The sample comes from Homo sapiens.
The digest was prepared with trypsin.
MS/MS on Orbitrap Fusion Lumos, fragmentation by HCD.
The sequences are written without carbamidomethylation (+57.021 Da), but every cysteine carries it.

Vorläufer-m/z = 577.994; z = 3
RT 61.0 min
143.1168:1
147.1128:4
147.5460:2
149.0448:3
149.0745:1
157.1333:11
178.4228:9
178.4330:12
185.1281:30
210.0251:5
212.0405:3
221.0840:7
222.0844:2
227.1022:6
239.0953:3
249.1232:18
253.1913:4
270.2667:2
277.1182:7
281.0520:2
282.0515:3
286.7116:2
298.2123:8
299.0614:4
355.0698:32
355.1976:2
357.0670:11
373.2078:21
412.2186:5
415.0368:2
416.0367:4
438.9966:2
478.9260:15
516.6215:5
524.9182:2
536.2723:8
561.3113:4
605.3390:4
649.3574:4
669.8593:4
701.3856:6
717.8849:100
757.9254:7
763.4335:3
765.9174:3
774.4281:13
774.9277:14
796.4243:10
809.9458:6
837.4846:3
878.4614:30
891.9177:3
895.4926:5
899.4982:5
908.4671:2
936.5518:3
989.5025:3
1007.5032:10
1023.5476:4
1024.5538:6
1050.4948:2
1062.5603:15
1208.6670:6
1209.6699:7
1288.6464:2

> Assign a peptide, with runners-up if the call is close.
* LAIPEGKQVFLYPEK (near certain)

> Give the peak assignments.
y1 = 147.1128, a2 = 157.1333, b2 = 185.1281, internal-PE = 227.1022, b3 = 298.2123, y3-H2O = 355.1976, y3 = 373.2078, internal-PEGK = 412.2186, y12^3 = 478.9260, y13^3 = 516.6215, y4 = 536.2723, y5 = 649.3574, y12^2 = 717.8849, y13-NH3^2 = 765.9174, y13^2 = 774.4281, y13^2 isotope = 774.9277, y6 = 796.4243, y14^2 = 809.9458, b8 = 837.4846, y7-NH3 = 878.4614, y7 = 895.4926, b9 = 936.5518, y8 = 1023.5476, y10 = 1208.6670, y10 isotope = 1209.6699